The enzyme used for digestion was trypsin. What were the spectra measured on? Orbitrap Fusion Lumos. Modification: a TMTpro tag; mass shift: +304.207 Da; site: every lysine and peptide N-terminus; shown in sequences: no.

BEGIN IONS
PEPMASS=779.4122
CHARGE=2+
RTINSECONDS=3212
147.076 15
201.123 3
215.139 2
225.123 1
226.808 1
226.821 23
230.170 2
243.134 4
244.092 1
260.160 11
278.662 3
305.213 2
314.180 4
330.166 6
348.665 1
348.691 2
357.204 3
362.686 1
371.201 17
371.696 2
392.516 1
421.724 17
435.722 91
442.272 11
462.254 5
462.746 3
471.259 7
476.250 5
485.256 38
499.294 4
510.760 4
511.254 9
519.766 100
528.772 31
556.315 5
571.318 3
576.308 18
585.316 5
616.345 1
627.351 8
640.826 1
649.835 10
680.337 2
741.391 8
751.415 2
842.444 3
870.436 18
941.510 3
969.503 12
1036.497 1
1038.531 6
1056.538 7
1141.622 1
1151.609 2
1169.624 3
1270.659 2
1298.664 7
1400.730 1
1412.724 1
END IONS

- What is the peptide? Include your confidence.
  * HGGANEVSLEIQ: secure

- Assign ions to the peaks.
  147.076 -> y1, 201.123 -> SL internal, 243.134 -> y2-NH3, 244.092 -> NE internal, 260.160 -> y2, 305.213 -> cleaved tag, 330.166 -> SLE internal, 435.722 -> b6++, 442.272 -> b1, 476.250 -> b7-H2O++, 485.256 -> b7++, 499.294 -> b2, 519.766 -> b8-H2O++, 528.772 -> b8++, 556.315 -> b3, 576.308 -> b9-H2O++, 585.316 -> b9++, 627.351 -> b4, 640.826 -> b10-H2O++, 649.835 -> b10++, 741.391 -> b5, 842.444 -> a6, 870.436 -> b6, 941.510 -> a7, 969.503 -> b7, 1038.531 -> b8-H2O, 1056.538 -> b8, 1141.622 -> a9, 1151.609 -> b9-H2O, 1169.624 -> b9, 1270.659 -> a10, 1298.664 -> b10

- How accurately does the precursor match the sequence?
  Error -1.3 ppm vs. calculated m/z 779.4132.

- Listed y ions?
  y1 and y2.

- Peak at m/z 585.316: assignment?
  m/z 585.316 = b9++; the first 9 residues (HGGANEVSL), charge 2+.

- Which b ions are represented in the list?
  b1, b2, b3, b4, b5, b6, b7, b8, b9 and b10.